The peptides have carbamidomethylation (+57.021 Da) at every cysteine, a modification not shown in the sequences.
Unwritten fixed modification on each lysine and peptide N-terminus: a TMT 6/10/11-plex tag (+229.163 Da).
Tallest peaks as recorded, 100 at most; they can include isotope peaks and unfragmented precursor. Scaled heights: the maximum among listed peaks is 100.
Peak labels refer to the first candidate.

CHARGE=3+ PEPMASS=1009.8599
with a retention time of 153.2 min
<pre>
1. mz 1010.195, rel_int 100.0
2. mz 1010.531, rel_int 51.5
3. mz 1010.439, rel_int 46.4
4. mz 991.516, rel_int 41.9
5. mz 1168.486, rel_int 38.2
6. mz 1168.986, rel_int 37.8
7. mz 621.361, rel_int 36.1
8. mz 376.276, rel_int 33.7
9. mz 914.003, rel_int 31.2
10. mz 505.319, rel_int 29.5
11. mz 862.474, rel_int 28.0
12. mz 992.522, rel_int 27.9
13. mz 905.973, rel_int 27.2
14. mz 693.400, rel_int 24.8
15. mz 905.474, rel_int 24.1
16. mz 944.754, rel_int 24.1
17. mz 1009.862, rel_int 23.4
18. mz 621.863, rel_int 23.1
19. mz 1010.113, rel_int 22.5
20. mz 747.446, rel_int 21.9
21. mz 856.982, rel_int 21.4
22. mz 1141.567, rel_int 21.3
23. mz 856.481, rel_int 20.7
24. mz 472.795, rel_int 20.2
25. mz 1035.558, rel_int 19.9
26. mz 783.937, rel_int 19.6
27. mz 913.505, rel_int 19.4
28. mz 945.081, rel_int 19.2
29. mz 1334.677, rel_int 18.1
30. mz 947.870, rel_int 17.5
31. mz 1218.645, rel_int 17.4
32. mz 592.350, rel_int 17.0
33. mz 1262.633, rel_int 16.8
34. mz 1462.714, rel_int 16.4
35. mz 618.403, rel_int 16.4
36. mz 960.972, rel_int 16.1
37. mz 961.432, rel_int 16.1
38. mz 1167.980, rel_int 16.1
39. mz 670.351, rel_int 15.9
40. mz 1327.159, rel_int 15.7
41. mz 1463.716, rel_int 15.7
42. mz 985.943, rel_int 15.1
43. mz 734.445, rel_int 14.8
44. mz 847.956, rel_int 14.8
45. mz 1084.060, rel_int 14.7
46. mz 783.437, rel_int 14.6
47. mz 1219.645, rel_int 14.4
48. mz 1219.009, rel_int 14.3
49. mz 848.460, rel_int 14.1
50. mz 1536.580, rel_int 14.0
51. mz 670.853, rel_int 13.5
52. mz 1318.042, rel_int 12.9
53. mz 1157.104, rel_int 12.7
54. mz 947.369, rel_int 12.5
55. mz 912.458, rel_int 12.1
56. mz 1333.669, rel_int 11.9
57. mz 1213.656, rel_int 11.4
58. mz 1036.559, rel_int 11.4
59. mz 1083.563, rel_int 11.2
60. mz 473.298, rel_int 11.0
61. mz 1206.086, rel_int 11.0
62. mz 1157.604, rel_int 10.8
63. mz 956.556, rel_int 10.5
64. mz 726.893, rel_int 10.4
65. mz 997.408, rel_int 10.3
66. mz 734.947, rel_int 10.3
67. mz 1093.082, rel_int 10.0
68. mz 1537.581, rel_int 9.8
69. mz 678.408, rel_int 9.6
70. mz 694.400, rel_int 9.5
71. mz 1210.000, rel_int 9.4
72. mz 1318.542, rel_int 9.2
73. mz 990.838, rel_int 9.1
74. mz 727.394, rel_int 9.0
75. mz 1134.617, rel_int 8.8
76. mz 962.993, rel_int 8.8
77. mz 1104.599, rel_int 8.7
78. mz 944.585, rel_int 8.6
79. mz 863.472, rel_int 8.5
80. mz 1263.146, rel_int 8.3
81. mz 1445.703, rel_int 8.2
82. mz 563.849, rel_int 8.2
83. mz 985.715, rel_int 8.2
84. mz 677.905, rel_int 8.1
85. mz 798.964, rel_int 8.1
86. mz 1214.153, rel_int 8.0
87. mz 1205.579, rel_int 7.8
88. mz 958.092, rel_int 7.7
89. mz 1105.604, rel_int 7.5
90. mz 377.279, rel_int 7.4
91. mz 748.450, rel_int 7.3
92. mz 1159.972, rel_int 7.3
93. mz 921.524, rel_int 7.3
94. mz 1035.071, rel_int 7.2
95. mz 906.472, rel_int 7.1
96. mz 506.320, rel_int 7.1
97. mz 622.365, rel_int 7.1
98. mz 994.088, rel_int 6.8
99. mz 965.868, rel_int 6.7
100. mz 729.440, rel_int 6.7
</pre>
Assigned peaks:
991.52,y6
621.36,b7-H3PO4^2
376.28,y1
914.00,b12-H3PO4^2 iso1
505.32,y2
862.47,y5
992.52,y6 iso1
905.97,b11^2 iso1
905.47,b11^2
1009.86,p^3
621.86,b7-H3PO4^2 iso1
747.45,y4
856.98,b11-H3PO4^2 iso1
856.48,b11-H3PO4^2
472.80,b4^2
783.94,b9^2 iso1
913.51,b12-H3PO4^2
1334.68,y9 iso1
1218.65,y8
1462.71,y10
618.40,y3
670.35,b7^2
1463.72,y10 iso1
734.45,b9-H3PO4^2
847.96,b10^2
1084.06,b14^2 iso1
783.44,b9^2
1219.65,y8 iso1
848.46,b10^2 iso1
670.85,b7^2 iso1
1333.67,y9
1083.56,b14^2
473.30,b4^2 iso1
1206.09,b16^2 iso1
726.89,b8^2
734.95,b9-H3PO4^2 iso1
678.41,b8-H3PO4^2 iso1
727.39,b8^2 iso1
1104.60,y7
944.59,b4
863.47,y5 iso1
563.85,b6-H3PO4^2
677.91,b8-H3PO4^2
798.96,b10-H3PO4^2
1205.58,b16^2
1105.60,y7 iso1
377.28,y1 iso1
748.45,y4 iso1
906.47,b11^2 iso2
506.32,y2 iso1
622.37,b7-H3PO4^2 iso2
729.44,y4-H2O
Call: LKEDS(+79.97)LDLIEDNIEDEIEK (confidence 0.99)
Modified residues: phosphorylation on S5; Chemical formula: C120[13C]12H219N25[15N]3O49P; Bonds covered: 13 of 18; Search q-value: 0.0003; Taxon: Plasmodium falciparum

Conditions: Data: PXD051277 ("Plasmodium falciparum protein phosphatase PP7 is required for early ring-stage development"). Material from Plasmodium falciparum 3D7 was analysed. Sample conditions: strain: 3D7 DiCre PP7-HA:loxP; material: schizonts (saponin-lysed parasite pellet); medium: RPMI 1640 with Albumax II in human erythrocytes; extract: SMOAC phosphopeptide enrichment, basic reversed-phase fractionation; tmt channels: vehicle (DMSO) vs rapamycin-induced PP7 disruption, 5 each; fraction: fraction 4. Digestion enzyme: trypsin. Tandem mass spectra were obtained on Orbitrap Eclipse by means of CID fragmentation.